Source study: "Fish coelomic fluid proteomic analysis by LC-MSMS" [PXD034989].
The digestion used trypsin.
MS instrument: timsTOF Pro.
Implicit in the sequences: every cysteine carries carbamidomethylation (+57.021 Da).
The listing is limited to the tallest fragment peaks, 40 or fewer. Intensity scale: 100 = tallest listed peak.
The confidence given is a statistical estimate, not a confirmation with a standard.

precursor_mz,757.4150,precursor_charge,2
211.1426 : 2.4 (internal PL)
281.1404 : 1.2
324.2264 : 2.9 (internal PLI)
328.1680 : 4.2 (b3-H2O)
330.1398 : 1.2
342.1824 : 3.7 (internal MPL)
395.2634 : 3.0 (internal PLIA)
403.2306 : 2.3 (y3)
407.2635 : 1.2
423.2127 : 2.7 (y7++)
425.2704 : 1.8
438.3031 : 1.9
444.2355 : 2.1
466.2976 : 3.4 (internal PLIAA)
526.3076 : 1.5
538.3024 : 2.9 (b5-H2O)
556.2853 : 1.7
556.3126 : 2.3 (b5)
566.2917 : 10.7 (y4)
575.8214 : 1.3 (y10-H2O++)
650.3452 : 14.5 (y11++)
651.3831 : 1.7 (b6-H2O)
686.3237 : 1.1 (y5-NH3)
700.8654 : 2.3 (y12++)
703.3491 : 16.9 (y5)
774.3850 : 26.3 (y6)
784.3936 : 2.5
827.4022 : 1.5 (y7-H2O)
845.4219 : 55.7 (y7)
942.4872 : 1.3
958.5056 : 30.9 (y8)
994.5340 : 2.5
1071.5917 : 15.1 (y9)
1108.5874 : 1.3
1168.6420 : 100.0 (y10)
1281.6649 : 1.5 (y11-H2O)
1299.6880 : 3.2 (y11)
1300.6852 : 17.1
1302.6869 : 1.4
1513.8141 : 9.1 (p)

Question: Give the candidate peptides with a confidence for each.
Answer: ITMPLIAAHYLDR
Certainty: confident, 99%

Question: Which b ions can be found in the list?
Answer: b5.

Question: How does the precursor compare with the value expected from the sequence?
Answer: Theory gives m/z 757.4134; the error is then +2.1 ppm.

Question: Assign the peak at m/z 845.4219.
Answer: m/z 845.4219: y7, the last 7 residues (AAHYLDR), charge 1+.

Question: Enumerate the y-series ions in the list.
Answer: y3, y4, y5, y6, y7, y8, y9, y10, y11 and y12.